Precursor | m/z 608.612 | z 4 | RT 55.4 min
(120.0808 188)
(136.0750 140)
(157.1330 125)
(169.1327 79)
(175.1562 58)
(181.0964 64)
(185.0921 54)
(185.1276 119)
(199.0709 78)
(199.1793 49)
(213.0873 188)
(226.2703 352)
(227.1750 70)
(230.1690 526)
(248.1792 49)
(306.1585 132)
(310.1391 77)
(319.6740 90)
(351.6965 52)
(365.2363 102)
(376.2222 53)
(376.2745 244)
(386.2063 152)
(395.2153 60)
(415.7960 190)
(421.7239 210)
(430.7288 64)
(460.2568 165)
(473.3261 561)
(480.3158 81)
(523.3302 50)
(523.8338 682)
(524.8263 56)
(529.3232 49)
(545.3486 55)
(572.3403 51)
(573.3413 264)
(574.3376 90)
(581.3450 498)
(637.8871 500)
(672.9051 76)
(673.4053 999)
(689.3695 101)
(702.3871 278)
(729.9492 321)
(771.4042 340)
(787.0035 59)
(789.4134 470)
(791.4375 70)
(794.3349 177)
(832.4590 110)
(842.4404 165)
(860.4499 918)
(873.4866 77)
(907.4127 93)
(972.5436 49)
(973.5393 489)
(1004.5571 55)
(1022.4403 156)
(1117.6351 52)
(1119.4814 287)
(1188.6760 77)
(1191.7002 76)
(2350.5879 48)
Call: [TMT6plex]-ETLESALIALDSEK[TMT6plex]PK[TMT6plex]
Probability: 99%
Mods: a TMT 6/10/11-plex tag on the N-terminus, a TMT 6/10/11-plex tag on K14 and a TMT 6/10/11-plex tag on K16
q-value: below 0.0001
Precursor neutral mass: 2430.419 Da
Residues the ladder does not order: E1-T2
Fragment assignments: int AL-CO (157.1330), int AL (185.1276), int LI-CO (199.1793), int LI (227.1750), whole tag (230.1690), y1 (376.2745), y3^2+ (415.7960), b2 (460.2568), y2 (473.3261), y4^2+ (480.3158), y5^2+ (523.8338), a3 (545.3486), y6-H2O^2+ (572.3403), b3 (573.3413), int SEK[TMT6plex] (574.3376), y6^2+ (581.3450), y7^2+ (637.8871), y8^2+ (673.4053), b4 (702.3871), y9^2+ (729.9492), b5-H2O (771.4042), b5 (789.4134), a6 (832.4590), b6-H2O (842.4404), b6 (860.4499), b7 (973.5393)

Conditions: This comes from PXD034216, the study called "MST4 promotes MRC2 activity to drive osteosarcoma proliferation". Sample from Homo sapiens. Sample conditions: strain: SaOS-2; material: osteosarcoma cells; tmt mix: MST4 overexpression and empty vector control, three replicates each. The digest was prepared with trypsin. Spectra from Orbitrap Fusion, fragmentation method HCD.